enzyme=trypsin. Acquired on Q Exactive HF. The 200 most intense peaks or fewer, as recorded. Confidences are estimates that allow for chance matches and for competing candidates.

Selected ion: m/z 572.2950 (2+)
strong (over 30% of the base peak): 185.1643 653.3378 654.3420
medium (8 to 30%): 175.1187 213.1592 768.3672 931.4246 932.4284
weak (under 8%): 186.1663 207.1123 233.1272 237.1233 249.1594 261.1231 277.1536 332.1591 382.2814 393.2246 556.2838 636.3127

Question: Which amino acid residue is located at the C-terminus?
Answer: It is arginine (R).

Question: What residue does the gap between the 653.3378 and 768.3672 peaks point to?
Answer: Taking the difference yields 115.0294, in agreement with aspartate (D), residue mass 115.0269.

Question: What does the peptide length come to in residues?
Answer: Residues: 9.

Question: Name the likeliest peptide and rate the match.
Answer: VIYDPYAFR (0.99)

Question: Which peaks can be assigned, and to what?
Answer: {"653.3378": "y5", "185.1643": "a2", "654.3420": "y5 iso1", "931.4246": "y7", "213.1592": "b2", "932.4284": "y7 iso1", "175.1187": "y1", "768.3672": "y6", "332.1591": "int PYA", "556.2838": "y4", "249.1594": "int IY-CO", "261.1231": "int PY", "393.2246": "y3", "233.1272": "int PY-CO", "636.3127": "y5-NH3", "277.1536": "int IY", "186.1663": "a2 iso1"}

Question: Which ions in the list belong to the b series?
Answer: b2.

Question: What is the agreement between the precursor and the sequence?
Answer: The error is -0.5 ppm relative to the theoretical m/z of 572.2953.

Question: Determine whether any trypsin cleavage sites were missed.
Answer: Missed cleavages: none.

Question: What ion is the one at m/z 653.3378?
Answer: Identity of m/z 653.3378: y5 - the last 5 residues (PYAFR), charge 1+.